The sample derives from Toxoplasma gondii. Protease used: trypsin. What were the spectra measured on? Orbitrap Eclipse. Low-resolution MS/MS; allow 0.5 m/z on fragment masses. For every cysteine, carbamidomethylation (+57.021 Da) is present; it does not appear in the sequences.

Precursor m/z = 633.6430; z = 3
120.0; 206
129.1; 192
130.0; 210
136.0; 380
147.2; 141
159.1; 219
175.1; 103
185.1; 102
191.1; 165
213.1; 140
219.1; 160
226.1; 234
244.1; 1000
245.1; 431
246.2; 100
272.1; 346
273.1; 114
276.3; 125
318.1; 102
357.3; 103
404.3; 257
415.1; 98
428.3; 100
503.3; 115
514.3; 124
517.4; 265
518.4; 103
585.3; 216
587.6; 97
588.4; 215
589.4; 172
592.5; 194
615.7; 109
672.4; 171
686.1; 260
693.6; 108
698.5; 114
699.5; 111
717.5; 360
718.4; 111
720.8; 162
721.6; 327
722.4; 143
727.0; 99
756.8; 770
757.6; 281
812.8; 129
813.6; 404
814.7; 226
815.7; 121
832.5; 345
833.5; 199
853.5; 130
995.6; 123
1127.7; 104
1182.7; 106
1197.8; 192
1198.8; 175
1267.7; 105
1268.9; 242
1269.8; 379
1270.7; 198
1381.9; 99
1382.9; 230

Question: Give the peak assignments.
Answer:
175.1  y1
276.3  y2
404.3  y3
517.4  y4
588.4  y5
717.5  y6
832.5  y7
995.6  y8
727.0  y13(2+)
219.1  b2
1182.7  b11
812.8  b15(2+)
191.1  a2
120.0  imm F
136.0  imm Y
518.4  y4+i

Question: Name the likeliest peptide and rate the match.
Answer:
* AFVETAVDAYDEAIQTR, probability 99%

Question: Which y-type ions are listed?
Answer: y1, y2, y3, y4, y5, y6, y7, y8 and y13.